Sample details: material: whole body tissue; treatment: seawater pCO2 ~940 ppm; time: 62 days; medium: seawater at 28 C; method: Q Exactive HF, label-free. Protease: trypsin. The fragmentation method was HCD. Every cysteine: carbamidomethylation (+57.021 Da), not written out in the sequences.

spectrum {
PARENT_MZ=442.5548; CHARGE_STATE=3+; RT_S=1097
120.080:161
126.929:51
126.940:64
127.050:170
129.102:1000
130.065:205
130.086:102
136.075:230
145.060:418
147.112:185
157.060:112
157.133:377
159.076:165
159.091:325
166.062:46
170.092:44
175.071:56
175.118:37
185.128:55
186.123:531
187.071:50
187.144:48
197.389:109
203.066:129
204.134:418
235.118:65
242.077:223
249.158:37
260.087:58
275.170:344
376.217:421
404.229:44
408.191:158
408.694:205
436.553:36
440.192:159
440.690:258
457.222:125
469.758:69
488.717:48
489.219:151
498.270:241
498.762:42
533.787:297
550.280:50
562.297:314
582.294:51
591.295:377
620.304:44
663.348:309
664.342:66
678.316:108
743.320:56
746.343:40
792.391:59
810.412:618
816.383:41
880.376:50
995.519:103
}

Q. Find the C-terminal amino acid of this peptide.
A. K = lysine.

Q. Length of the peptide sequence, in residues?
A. Length: 13 residues.

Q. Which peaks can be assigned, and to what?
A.
147.112: y1 +K
204.134: y2 +G
275.170: y3 +A
376.217: y4 +T
562.297: y5 +W
663.348: y6 +T
810.412: y7 +F
469.758: y8^2 +K
995.519: y9 +G
498.270: y9^2
533.787: y10^2 +A
591.295: y11^2 +D
145.060: b2 +GS
260.087: b3 +D
129.102: y1-H2O
130.086: y1-NH3
186.123: y2-H2O
582.294: y11-H2O^2
127.050: b2-H2O
242.077: b3-H2O
746.343: b8-H2O
436.553: precursor-H2O^3
159.076: internal DA-CO
175.071: internal SD-CO
187.071: internal DA
203.066: internal SD
404.229: internal AGKF
120.080: F immonium
159.091: W immonium

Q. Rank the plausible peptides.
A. GSDAGKFTWTAGK
Reliability: 0.99
Not ruled out: none in contention

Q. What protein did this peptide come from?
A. Calreticulin (Calr, A0A2B4R4E2), residues 44 to 56.

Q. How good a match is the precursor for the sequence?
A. The m/z calculates to 442.5543, so the error is +1.1 ppm.

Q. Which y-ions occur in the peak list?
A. y1, y2, y3, y4, y5, y6, y7, y8, y9, y10 and y11.